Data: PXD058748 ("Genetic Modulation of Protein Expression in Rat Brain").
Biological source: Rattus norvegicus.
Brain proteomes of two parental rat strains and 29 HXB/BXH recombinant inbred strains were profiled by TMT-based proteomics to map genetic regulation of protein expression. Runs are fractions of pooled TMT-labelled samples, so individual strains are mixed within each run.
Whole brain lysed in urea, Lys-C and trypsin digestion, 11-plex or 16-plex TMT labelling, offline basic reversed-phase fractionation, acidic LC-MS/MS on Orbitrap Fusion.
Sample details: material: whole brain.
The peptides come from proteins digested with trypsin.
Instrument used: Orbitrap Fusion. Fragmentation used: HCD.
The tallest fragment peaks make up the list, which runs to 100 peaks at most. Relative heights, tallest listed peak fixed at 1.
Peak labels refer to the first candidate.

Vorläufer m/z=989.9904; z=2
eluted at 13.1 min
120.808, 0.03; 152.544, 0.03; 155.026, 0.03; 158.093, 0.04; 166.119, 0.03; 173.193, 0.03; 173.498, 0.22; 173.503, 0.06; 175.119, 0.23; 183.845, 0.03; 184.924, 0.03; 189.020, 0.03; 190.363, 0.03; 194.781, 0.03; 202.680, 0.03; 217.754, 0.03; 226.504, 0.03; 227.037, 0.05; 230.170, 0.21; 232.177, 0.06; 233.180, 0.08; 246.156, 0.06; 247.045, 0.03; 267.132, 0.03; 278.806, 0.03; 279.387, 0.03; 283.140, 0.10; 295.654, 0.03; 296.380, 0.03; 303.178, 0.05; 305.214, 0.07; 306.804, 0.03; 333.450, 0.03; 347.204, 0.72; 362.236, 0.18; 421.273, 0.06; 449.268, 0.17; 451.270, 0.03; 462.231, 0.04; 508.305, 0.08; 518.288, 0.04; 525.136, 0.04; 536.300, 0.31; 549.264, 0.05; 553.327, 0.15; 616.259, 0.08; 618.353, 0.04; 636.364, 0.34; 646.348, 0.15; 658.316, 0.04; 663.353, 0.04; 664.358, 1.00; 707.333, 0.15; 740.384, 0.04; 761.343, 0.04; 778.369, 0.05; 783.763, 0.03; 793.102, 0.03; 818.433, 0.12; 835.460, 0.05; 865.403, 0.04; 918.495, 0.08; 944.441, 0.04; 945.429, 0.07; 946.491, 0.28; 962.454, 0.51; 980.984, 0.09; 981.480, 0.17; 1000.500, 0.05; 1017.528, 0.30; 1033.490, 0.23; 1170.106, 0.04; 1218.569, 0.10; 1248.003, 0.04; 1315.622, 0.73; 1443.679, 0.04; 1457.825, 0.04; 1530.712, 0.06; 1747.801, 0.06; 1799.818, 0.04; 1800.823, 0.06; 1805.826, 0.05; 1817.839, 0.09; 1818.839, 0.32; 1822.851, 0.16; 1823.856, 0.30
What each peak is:
y1-NH3	158.09
y1	175.12
y2	246.16
QPG internal	283.14
cleaved tag	305.21
y3	347.20
b1	362.24
a2	421.27
b2	449.27
y4	462.23
a3	508.31
b3-H2O	518.29
b3	536.30
y5	549.26
a4	636.36
b4-H2O	646.35
y14²⁺	658.32
b4	664.36
y7	707.33
y8-NH3	761.34
y8	778.37
b6	818.43
y9	865.40
a7	918.50
y10-H2O	944.44
y10-NH3	945.43
b7	946.49
y10	962.45
precursor-H2O²⁺	980.98
precursor-NH3²⁺	981.48
b8-NH3	1000.50
b8	1017.53
y11	1033.49
y13	1218.57
y14	1315.62
y15	1443.68
y16	1530.71
Top hit: (tmtpro)-GSSQPGQAPSAGTSDTAR
Probability correct: 99%
Molecular formula: C73[13C]7H132N24[15N]2O32
Monoisotopic mass: 1977.9677 Da
Matched intensity: 69%
Bond coverage: 16 of 17
From protein: Breast carcinoma-amplified sequence 1 homolog (Bcas1, Q3ZB98)
Location: 342-359
Observed mass: 1977.966 Da